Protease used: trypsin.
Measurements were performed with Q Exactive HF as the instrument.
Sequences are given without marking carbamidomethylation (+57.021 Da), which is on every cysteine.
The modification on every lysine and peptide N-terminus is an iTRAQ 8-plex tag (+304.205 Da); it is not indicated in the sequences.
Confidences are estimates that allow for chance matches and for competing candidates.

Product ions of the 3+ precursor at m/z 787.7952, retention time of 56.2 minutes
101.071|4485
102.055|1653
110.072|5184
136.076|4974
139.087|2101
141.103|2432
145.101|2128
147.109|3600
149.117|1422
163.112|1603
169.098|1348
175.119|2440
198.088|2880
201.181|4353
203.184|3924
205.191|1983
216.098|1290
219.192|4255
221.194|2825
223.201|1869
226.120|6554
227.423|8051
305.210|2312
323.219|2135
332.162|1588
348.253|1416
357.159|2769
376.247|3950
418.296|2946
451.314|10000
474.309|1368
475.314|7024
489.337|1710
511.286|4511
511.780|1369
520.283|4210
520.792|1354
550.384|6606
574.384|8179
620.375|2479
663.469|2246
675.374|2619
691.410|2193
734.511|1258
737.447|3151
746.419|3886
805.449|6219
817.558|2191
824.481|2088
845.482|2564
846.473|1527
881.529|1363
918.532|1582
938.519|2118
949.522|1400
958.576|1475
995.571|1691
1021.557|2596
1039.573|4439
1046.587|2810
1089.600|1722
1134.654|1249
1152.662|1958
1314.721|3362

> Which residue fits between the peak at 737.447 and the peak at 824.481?
The step is 87.034; serine (S) has residue mass 87.032 and matches it.

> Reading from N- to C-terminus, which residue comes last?
Lysine [K].

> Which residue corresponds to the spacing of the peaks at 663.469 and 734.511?
The peaks are 71.042 apart, matching alanine (A) with residue mass 71.037.

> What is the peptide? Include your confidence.
AVVYSNTIQSIM[Oxidation]AIVK - 99%

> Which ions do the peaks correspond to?
y1 451.314
y2 550.384
y3 663.469
y4 734.511
y5 881.529
b1 376.247
b2 475.314
b3 574.384
b4 737.447
b5 824.481
b6 938.519
b7 1039.573
b8 1152.662
b7-H2O 1021.557
b8-H2O 1134.654
a1 348.253
IM[Oxidation]A internal 332.162
immonium Q 101.071
immonium Y 136.076
whole tag 305.210